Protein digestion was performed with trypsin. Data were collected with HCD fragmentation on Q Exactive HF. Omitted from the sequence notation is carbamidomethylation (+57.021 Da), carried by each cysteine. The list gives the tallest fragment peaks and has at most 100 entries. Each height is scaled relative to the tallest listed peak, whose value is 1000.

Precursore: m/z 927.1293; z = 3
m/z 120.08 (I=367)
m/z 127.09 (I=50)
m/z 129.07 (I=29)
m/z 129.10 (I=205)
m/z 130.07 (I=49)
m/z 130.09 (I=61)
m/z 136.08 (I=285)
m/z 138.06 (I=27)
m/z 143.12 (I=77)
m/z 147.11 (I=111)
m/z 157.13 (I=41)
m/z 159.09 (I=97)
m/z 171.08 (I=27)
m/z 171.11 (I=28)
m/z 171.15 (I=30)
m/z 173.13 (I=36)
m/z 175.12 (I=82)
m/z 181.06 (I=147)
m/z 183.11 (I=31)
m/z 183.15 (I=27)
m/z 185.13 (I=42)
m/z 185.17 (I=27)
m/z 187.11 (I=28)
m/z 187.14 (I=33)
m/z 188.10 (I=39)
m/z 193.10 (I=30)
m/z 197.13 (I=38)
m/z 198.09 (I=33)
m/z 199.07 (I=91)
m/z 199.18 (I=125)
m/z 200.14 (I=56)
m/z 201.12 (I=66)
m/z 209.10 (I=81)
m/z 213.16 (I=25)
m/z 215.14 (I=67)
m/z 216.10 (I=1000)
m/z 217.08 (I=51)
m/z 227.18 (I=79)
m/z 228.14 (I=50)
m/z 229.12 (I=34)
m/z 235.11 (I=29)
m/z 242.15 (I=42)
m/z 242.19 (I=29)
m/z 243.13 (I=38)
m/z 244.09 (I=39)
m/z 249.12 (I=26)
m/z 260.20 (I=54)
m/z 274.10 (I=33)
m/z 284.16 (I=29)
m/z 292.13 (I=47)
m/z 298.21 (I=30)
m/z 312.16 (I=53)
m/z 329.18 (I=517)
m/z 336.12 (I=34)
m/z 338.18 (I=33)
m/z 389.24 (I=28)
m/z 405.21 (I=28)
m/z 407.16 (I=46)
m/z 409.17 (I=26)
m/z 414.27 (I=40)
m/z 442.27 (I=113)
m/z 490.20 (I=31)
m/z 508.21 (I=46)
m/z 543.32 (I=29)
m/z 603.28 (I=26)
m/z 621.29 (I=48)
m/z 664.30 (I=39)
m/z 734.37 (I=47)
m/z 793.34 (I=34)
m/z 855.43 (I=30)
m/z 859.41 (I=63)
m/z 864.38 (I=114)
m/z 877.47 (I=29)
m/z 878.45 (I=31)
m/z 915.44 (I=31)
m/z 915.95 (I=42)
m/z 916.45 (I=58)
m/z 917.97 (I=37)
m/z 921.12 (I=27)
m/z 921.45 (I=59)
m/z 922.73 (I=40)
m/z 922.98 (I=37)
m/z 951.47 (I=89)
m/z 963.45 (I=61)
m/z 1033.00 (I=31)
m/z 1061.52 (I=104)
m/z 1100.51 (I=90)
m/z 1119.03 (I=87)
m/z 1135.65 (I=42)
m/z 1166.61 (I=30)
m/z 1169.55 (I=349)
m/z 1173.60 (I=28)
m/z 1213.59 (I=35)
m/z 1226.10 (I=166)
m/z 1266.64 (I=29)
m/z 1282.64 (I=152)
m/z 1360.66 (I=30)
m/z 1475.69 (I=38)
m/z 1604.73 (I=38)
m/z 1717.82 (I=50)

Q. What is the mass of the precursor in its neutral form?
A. 2778.366 Da, found by subtracting 1.00728 from the m/z and multiplying the difference by 3.

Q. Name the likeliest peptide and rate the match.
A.
1) SQLITDGYAILEDFLHVAECDEIK, probability 99%

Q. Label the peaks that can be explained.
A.
* 147.11 = y1
* 260.20 = y2
* 389.24 = y3
* 664.30 = y5
* 793.34 = y6
* 864.38 = y7
* 963.45 = y8
* 1100.51 = y9
* 1213.59 = y10
* 1360.66 = y11
* 1475.69 = y12
* 1604.73 = y13
* 1717.82 = y14
* 859.41 = y14++
* 915.95 = y15++
* 951.47 = y16++
* 1033.00 = y17++
* 1061.52 = y18++
* 1119.03 = y19++
* 1169.55 = y20++
* 1226.10 = y21++
* 1282.64 = y22++
* 216.10 = b2
* 329.18 = b3
* 442.27 = b4
* 543.32 = b5
* 129.10 = y1-H2O
* 130.09 = y1-NH3
* 242.19 = y2-H2O
* 198.09 = b2-H2O
* 199.07 = b2-NH3
* 312.16 = b3-NH3
* 188.10 = a2
* 414.27 = a4
* 921.12 = prec-H2O+++
* 921.45 = prec-NH3+++
* 143.12 = internal VA-CO
* 157.13 = internal AI-CO
* 171.11 = internal VA
* 185.13 = internal AI
* 187.14 = internal IT-CO
* 197.13 = internal IT-H2O
* 199.18 = internal LI-CO
* 215.14 = internal IT
* 217.08 = internal TD
* 227.18 = internal LI
* 235.11 = internal YA
* 242.15 = internal QL
* 243.13 = internal LE
* 274.10 = internal TDG
* 292.13 = internal GYA
* 298.21 = internal AIL
* 336.12 = internal DGY
* 405.21 = internal GYAI
* 407.16 = internal DGYA
* 120.08 = F immonium
* 136.08 = Y immonium
* 916.45 = y15++ iso1

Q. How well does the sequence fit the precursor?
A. Calculation gives m/z 927.1213, hence an error of +8.6 ppm.